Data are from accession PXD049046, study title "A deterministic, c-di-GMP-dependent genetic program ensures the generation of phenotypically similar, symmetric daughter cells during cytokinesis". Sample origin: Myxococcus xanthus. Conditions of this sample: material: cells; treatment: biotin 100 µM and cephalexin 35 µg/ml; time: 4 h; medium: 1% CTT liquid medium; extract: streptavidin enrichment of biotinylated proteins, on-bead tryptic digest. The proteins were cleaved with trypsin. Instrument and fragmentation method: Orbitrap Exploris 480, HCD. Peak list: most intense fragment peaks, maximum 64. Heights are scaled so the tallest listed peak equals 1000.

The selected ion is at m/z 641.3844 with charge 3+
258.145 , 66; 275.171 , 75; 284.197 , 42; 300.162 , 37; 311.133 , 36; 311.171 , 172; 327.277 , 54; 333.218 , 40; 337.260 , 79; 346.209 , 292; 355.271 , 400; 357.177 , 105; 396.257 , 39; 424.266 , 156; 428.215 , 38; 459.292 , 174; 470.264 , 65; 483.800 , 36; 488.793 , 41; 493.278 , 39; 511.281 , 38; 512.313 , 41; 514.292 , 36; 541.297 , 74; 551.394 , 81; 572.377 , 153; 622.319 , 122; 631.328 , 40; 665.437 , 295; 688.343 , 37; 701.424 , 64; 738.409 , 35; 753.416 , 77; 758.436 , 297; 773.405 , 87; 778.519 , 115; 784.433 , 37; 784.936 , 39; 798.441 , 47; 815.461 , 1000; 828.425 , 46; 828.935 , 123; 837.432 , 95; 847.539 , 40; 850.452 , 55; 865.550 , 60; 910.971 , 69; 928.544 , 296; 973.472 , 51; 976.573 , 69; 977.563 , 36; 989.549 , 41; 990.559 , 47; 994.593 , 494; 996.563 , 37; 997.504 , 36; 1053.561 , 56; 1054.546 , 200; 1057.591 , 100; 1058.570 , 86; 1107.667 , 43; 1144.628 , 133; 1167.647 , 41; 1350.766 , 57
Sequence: KIIPVNLSELGGELIAQK
ID confidence: 0.99
Competing matches: none found
Modified residues: none
Calculated monoisotopic mass: 1921.1248 Da
Error: +3.4 ppm
Cleavages seen: 13 of 17
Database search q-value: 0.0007
Neutral mass: 1921.131 Da
Peptide ends: one end was not made by the enzyme
What each peak is: 258.145 [y2-NH3]; 275.171 [y2]; 311.171 [int. PVN]; 327.277 [a3]; 333.218 [b6 2+]; 337.260 [b3-H2O]; 346.209 [y3]; 355.271 [b3]; 357.177 [int. ELGG]; 459.292 [y4]; 488.793 [b9-H2O 2+]; 551.394 [b5]; 572.377 [y5]; 665.437 [b6]; 701.424 [y6]; 758.436 [y7]; 778.519 [b7]; 784.433 [y15 2+]; 784.936 [y15 2+ isotope]; 798.441 [y8-NH3]; 815.461 [y8]; 847.539 [b8-H2O]; 865.550 [b8]; 928.544 [y9]; 976.573 [b9-H2O]; 977.563 [b9-NH3]; 994.593 [b9]; 1057.591 [y10]; 1107.667 [b10]; 1144.628 [y11]; 1350.766 [b13]